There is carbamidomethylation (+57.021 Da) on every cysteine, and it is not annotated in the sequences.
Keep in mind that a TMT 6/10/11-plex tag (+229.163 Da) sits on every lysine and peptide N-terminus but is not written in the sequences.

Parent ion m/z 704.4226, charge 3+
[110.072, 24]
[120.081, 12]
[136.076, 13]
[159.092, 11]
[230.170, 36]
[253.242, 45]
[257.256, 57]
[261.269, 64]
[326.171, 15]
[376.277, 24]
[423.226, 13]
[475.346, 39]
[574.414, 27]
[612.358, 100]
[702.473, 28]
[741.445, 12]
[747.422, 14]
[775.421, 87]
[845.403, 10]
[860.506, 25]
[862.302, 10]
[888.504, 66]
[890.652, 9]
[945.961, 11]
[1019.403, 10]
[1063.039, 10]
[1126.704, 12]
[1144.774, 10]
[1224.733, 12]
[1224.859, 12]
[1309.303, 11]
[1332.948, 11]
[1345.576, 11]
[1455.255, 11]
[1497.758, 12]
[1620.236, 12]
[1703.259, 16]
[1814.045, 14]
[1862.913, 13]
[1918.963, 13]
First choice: GPIDYIPPVEVQVVK (very strong, 99%)
PTMs: only the fixed ones
Matched intensity: 54%
Measured neutral mass: 2110.246 Da
Order taken from the database: G1-D4, P8-V11
Matched peaks:
612.358 b4
775.421 b5
888.504 b6
475.346 y2
230.170 whole tag
702.473 y4
574.414 y3
860.506 a6
376.277 y1
326.171 PID internal
747.422 a5
423.226 PPVE internal
136.076 immonium Y
1126.704 y8
741.445 y11-H2O(2+)

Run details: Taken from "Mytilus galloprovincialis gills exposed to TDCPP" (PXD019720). The specimen is from Mytilus galloprovincialis. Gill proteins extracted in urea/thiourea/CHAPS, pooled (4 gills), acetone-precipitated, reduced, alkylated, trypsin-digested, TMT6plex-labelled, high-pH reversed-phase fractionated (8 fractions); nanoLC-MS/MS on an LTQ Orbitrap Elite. Sample details: run type: fraction series; material: gills; mixed conditions: control, solvent control (acetone) and TDCPP 10 µg/L at 7 and 28 days; extract: high pH reversed-phase peptide fraction; fraction: fraction 5. Protease for the digest: trypsin. The mass spectrometer was LTQ Orbitrap Elite.